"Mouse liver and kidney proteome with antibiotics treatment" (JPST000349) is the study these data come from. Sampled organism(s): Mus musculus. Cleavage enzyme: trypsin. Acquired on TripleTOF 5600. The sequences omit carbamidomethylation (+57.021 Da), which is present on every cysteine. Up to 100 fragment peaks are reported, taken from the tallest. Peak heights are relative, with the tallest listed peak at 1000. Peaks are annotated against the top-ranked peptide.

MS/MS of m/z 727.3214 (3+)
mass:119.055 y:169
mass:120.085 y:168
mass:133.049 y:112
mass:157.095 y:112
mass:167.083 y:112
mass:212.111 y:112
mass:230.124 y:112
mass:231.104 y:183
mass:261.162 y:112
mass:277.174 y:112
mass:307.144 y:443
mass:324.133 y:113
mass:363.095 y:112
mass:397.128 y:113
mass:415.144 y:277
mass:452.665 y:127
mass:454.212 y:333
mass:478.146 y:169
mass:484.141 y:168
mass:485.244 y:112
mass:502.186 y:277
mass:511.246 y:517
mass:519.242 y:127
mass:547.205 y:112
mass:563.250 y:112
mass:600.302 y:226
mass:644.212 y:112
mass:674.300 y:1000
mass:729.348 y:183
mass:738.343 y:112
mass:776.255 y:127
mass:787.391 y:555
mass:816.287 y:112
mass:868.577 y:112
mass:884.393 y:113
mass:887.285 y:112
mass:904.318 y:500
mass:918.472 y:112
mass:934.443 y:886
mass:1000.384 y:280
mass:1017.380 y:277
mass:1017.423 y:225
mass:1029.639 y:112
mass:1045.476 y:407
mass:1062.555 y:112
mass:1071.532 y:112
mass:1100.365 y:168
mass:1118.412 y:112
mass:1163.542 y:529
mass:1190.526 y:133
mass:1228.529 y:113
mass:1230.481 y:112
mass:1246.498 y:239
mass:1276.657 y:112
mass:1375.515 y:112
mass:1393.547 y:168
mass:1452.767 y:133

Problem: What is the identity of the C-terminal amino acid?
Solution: Lysine (K)

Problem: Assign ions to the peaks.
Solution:
a(2) 157.095
b(2)-18 167.083
FL internal 261.162
y(2) 307.144
DSC internal 363.095
b(4)-18 397.128
b(4) 415.144
y(3) 454.212
b(5) 502.186
y(5) 674.300
b(7) 776.255
y(6) 787.391
b(8)-17 887.285
b(8) 904.318
y(7) 934.443
b(9)-17 1000.384
b(9) 1017.380
y(8)-17 1045.476
y(9) 1163.542
b(11) 1246.498
y(10) 1276.657
b(12) 1393.547

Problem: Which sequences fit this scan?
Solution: {"SPDDSCNQLTQFLYGFCK": "98%"}